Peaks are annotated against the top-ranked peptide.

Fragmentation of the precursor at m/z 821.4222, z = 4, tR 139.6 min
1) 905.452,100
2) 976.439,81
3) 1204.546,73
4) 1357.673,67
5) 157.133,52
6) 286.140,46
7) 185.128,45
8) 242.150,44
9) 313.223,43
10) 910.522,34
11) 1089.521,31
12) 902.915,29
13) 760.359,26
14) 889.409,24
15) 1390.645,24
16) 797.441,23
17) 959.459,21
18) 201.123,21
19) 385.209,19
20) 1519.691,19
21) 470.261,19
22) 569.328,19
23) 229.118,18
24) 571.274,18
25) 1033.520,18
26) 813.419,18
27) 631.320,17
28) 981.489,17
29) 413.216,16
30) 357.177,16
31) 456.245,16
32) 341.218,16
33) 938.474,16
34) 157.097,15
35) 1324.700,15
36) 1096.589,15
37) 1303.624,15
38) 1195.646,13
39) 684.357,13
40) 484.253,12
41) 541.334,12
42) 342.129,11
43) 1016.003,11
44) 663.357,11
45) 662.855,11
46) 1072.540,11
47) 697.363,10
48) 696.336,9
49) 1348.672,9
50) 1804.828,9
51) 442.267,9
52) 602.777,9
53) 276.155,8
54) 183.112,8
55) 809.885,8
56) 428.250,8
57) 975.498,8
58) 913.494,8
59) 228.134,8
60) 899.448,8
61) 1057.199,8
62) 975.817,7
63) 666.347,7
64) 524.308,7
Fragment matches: 157.097 internal GV, 157.133 a2, 183.112 internal IS-H2O, 185.128 b2, 201.123 internal IS, 228.134 internal AGV, 229.118 internal VE, 242.150 b3, 276.155 y2, 286.140 internal GVE, 313.223 a4, 341.218 b4, 342.129 internal PED, 357.177 internal AGVE, 385.209 internal GVEV, 413.216 y3, 442.267 a5, 470.261 b5, 484.253 y4, 541.334 a6, 569.328 b6, 571.274 internal PEDTK, 602.777 y10++, 631.320 y5, 684.357 internal PEDTKI, 760.359 y6, 809.885 y14++, 889.409 y7, 902.915 y16++, 905.452 y24+++, 938.474 y25+++, 959.459 y17++, 976.439 y8, 981.489 y26+++, 1016.003 y18++, 1033.520 y28+++, 1057.199 y29+++, 1072.540 y19++, 1089.521 y9, 1204.546 y10, 1303.624 y11, 1348.672 y24-H2O++, 1357.673 y24++, 1390.645 y12, 1519.691 y13, 1804.828 y16
Candidates, best first:
1. LAGVEVPEDTKILIGEVESVDISEEFAHEK (prob. 0.99)
Precursor mass error: +1.3 ppm
Explained intensity: 83%
Cleavages seen: 23 of 29
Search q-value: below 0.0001
Neutral mass: 3281.660 Da

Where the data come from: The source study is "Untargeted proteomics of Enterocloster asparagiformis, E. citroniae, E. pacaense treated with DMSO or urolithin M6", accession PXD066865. The sample: material: cell lysate; treatment: vehicle (DMSO); time: 4 h. Protease for the digest: trypsin. Instrument of acquisition: Orbitrap Fusion.